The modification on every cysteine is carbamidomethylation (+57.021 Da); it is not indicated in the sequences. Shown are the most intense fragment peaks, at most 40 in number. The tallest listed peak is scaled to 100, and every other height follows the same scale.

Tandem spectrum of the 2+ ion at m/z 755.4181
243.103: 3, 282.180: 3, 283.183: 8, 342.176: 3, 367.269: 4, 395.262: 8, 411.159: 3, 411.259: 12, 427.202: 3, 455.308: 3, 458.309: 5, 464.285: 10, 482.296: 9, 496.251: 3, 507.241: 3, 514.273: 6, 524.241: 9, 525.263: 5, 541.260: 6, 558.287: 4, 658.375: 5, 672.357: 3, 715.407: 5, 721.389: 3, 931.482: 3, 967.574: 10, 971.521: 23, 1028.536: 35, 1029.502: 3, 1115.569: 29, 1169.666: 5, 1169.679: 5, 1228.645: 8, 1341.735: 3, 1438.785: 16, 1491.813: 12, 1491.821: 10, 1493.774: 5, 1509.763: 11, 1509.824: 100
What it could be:
  APLLSPTDGAELGLR (99%)
Mods: none; Molecular formula: C66H112N18O22; Mass error: +1.2 ppm; Intensity explained: 63%; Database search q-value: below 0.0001; From protein: TonB-dependent receptor (CCNA_01203, A0A0H3C6R8); Organism: Caulobacter vibrioides
Fragment annotation: {"parent": 1509.82, "y10": 1028.54, "y11": 1115.57, "y14": 1438.79, "internal PLLS": 411.26, "b5-H2O": 464.29, "b5": 482.30, "y12": 1228.65, "b4": 395.26, "y4": 458.31, "y7": 715.41, "a4": 367.27, "y11 2+": 558.29, "b3": 282.18, "y9": 931.48, "y13": 1341.74}
Looks chimeric with: ANGVTTPLVSIDPVK, charge 2, m/z 755.93; its peaks: b4 342.18, y6 658.38, y9 967.57, y11 1169.68

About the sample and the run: The sample was prepared from Caulobacter vibrioides NA1000. Experimental condition: strain: NA1000; medium: PYE. Digested with trypsin. Instrument: timsTOF Pro.